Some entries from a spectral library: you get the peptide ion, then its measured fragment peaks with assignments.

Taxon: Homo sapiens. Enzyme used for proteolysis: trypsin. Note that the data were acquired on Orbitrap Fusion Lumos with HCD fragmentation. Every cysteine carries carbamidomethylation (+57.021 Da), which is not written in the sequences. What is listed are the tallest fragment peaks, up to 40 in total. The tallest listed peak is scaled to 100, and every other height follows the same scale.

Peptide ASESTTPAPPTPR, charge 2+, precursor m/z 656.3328
129.102	10	?
136.076	8	?
141.065	9	b2-H2O
159.076	8	b2
169.096	6	int PA
171.076	5	?
175.118	8	y1
185.092	6	?
199.070	7	int SE-H2O
217.080	9	int SE
226.118	8	?
246.156	6	?
262.102	5	?
263.071	5	?
270.107	14	b3-H2O
272.172	6	y2
283.140	7	?
284.166	7	?
285.156	11	?
323.143	6	?
356.228	7	?
369.140	6	?
398.169	10	?
518.268	9	?
544.239	10	?
550.298	11	y5-NH3
560.276	15	?
567.325	27	y5
638.363	11	y6
691.366	5	?
735.415	100	y7
768.374	8	?
836.465	13	y8
865.385	18	?
876.360	6	?
929.384	14	?
937.504	12	y9
1004.425	6	?
1021.481	7	?
1024.541	15	y10
Probability correct: 0.99